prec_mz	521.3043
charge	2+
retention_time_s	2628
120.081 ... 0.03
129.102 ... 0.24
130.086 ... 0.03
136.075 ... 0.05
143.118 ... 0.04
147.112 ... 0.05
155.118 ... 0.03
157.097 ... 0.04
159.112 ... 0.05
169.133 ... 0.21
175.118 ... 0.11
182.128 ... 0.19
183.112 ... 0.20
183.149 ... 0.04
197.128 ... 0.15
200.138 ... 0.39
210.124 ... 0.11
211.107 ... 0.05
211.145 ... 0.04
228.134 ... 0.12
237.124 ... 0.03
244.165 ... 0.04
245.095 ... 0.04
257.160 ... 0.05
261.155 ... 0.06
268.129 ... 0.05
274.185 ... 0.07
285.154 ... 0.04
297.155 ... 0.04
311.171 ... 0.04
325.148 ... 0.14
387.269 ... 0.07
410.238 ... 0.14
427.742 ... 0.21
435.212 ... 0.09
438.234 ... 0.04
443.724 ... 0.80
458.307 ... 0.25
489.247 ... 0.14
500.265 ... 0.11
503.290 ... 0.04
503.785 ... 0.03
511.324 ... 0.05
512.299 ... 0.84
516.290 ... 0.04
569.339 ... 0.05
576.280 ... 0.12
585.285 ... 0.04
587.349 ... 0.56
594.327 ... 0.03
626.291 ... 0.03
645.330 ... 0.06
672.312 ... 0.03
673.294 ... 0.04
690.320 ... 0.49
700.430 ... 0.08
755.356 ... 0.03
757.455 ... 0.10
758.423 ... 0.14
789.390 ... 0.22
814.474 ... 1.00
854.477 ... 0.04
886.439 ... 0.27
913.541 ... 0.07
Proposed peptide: QVGGIEALVR
Match confidence: almost certain
Modified residues: none | Theoretical neutral mass: 1040.5978 Da | Precursor error: -3.6 ppm | Bond coverage: 9 of 9 | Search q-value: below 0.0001 | From protein: Catenin beta-1 (CTNNB1, P35222) | Organism: Homo sapiens | Precursor neutral mass: 1040.594 Da | Residues whose order the peaks leave open: none
Peak annotations: internal VG-CO = 129.102 | internal VG = 157.097 | y1 = 175.118 | a2 = 200.138 | b2-H2O = 210.124 | b2-NH3 = 211.107 | b2 = 228.134 | a3 = 257.160 | b3-NH3 = 268.129 | y2 = 274.185 | b3 = 285.154 | b4-NH3 = 325.148 | y3 = 387.269 | b5-NH3 = 438.234 | y4 = 458.307 | prec-H2O 2+ = 512.299 | y5-H2O = 569.339 | y5 = 587.349 | y6 = 700.430 | y7 = 757.455 | y8 = 814.474 | y9 = 913.541

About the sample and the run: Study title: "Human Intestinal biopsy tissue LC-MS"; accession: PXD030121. The sample was obtained from Homo sapiens. Digest: trypsin. Instrument and fragmentation method: Orbitrap Exploris 480, HCD.